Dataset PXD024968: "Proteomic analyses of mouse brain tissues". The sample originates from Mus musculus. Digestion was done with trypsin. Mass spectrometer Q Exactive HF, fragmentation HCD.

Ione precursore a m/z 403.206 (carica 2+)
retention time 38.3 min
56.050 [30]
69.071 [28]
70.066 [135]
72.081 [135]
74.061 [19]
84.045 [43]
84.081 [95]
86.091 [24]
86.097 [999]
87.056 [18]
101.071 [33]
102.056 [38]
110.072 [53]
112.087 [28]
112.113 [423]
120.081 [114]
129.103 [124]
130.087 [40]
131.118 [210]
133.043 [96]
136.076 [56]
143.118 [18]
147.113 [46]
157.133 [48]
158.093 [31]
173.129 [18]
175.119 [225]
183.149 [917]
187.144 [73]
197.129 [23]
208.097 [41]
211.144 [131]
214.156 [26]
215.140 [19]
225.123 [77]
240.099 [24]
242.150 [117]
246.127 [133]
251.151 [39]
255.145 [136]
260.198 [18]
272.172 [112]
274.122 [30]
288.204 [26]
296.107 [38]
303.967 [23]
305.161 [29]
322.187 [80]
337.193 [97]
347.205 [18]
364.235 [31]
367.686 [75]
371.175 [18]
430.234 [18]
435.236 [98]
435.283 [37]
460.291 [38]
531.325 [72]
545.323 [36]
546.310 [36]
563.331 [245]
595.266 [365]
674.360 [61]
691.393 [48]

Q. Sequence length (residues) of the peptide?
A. 7 residues in total.

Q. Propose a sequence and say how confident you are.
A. MAAPM[Oxidation]LR (0.90); else AAMPPYR (0.05)
The evidence is split between these peptides.

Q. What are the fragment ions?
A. {"70.066": "P immonium", "86.097": "L/I immonium", "112.087": "R-NH3 immonium", "158.093": "y1-NH3", "175.119": "y1", "246.127": "a3", "274.122": "b3", "288.204": "y2", "371.175": "b4", "435.236": "y3", "674.360": "y6"}

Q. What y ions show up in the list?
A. y1, y2, y3 and y6.